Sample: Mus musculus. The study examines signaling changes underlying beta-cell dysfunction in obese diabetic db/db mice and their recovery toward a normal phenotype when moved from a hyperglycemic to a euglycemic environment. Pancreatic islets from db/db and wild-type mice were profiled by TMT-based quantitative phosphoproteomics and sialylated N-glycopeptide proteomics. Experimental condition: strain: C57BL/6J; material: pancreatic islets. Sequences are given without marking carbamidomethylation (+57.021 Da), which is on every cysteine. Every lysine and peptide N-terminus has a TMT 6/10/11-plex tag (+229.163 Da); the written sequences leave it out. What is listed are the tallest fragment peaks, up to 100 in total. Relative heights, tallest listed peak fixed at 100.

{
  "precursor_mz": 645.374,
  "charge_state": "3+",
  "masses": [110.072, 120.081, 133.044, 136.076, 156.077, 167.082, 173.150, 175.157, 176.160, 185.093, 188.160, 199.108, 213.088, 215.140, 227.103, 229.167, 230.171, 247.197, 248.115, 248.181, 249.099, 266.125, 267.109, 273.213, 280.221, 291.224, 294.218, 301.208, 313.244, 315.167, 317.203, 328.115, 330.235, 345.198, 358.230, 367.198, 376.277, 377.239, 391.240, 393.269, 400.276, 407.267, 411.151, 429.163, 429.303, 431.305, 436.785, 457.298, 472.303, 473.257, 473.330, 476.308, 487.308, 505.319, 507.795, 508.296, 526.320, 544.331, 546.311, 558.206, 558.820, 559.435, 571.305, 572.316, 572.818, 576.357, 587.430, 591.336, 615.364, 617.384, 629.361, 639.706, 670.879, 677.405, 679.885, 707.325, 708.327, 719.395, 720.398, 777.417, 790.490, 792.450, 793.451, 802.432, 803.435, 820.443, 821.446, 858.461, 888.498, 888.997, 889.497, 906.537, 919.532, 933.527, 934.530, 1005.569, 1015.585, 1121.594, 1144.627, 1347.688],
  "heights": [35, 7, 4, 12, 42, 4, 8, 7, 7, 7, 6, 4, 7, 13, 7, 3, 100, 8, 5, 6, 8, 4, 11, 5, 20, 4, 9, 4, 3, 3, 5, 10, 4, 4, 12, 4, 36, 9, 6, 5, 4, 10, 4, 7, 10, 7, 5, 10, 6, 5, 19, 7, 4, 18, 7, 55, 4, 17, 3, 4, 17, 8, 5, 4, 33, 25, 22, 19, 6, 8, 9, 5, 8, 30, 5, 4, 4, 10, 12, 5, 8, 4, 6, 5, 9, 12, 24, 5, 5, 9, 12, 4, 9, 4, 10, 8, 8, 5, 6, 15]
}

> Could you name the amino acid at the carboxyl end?
Lysine, i.e. K.

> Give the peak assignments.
{"230.171": "whole tag", "294.218": "b1++", "376.277": "y1+", "487.308": "y2-H2O+", "505.319": "y2+", "559.435": "a1+", "576.357": "y3+", "587.430": "b1+", "615.364": "b7++", "639.706": "precursor-NH3+++", "670.879": "b8-H2O++", "679.885": "b8++", "1347.688": "y10+"}

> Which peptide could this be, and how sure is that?
KIEN[+0.9840]AVDEAEK
Confidence: confident, 99%
Alternative assignments: -